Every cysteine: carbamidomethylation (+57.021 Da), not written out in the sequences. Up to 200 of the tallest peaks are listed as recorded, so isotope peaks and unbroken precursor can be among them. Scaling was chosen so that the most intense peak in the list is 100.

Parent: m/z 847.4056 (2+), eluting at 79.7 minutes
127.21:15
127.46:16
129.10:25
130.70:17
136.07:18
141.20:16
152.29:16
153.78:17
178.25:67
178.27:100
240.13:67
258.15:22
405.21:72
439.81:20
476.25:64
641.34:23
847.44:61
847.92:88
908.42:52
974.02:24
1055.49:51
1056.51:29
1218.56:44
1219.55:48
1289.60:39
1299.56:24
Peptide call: [+43.0058]-TIFAYFSGSKDTEGK (prob. 40%)
Peak labels: 405.21 (b3), 240.13 (b2-H2O), 476.25 (b4), 908.42 (y9), 1055.49 (y10), 1218.56 (y11), 1289.60 (y12), 129.10 (y1-H2O), 258.15 (b2), 136.07 (imm(Y))

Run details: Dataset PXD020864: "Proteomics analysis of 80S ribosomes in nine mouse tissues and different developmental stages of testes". Derived from Mus musculus. Sample conditions: material: kidney; time: adult; extract: 80S ribosome (monosome) proteins. Digest: trypsin. Acquisition details: instrument Orbitrap Fusion Lumos, fragmentation HCD.